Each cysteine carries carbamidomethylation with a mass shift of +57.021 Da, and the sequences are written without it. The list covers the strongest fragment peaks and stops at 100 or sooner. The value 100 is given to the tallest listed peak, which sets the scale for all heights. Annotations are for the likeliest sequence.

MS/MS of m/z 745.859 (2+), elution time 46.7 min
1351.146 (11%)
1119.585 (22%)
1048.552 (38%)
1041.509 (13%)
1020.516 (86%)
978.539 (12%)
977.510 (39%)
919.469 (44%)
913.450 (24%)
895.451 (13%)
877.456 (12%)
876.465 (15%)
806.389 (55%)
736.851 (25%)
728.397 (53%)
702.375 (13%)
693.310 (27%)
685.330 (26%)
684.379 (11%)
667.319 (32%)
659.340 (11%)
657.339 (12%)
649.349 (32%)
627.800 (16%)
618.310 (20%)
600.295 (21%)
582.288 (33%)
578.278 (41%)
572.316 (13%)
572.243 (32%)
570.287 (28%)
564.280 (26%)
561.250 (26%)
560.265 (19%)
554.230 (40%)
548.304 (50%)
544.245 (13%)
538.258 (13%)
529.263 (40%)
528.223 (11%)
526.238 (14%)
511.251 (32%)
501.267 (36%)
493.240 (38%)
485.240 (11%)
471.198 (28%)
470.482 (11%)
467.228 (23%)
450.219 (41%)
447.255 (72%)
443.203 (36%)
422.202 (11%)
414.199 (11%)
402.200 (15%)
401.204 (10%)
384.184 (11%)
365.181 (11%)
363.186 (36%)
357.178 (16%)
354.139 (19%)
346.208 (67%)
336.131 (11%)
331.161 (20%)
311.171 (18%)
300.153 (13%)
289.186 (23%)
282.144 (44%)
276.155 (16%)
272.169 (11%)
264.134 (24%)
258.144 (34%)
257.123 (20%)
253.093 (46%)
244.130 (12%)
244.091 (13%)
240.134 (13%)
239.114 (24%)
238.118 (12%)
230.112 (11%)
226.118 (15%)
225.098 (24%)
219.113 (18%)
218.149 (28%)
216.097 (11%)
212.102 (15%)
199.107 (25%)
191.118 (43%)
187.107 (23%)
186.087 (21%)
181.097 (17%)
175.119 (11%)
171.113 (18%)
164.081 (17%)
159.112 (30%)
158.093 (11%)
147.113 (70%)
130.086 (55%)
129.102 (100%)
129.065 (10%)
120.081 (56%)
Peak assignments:
m/z 147.11: y1
m/z 276.16: y2
m/z 363.19: y3
m/z 450.22: y4
m/z 578.28: y5
m/z 693.31: y6
m/z 806.39: y7
m/z 919.47: y8
m/z 1020.52: y9
m/z 219.11: b2
m/z 471.20: b4
m/z 572.24: b5
m/z 685.33: b6
m/z 913.45: b8
m/z 1041.51: b9
m/z 129.10: y1-H2O
m/z 130.09: y1-NH3
m/z 258.14: y2-H2O
m/z 560.27: y5-H2O
m/z 561.25: y5-NH3
m/z 570.29: y10-H2O++
m/z 627.80: y11-H2O++
m/z 554.23: b5-H2O
m/z 667.32: b6-H2O
m/z 191.12: a2
m/z 443.20: a4
m/z 657.34: a6
m/z 736.85: prec-H2O++
m/z 336.13: internal DHT-H2O
m/z 354.14: internal DHT
m/z 357.18: internal LDQ
m/z 467.23: internal DHTI
m/z 120.08: immonium F
Interpretation: AFDHTILDQSSEK [very high]
Calculated mass: 1489.7049 Da
Backbone bonds with an ion: 10 of 12
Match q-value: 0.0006
Precursor neutral mass: 1489.703 Da

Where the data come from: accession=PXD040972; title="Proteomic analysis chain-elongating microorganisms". A chain-elongating enrichment culture dominated by Clostridium kluyveri was grown in batch bioreactors with ethanol as the only substrate (or with added acetate or butyrate) to test whether the catabolic stoichiometry shifts, for example to direct ethanol-to-hexanoate conversion. Whole-cell shotgun proteomics compared biomass from the inoculum with samples taken at the start of later metabolic phases of the ethanol-only batch, each injected in technical replicate. Sample details: organism: Clostridium kluyveri-dominated enrichment culture; material: cell pellet; medium: mineral medium. Protease for the digest: trypsin. MS/MS on Q Exactive, fragmentation by HCD.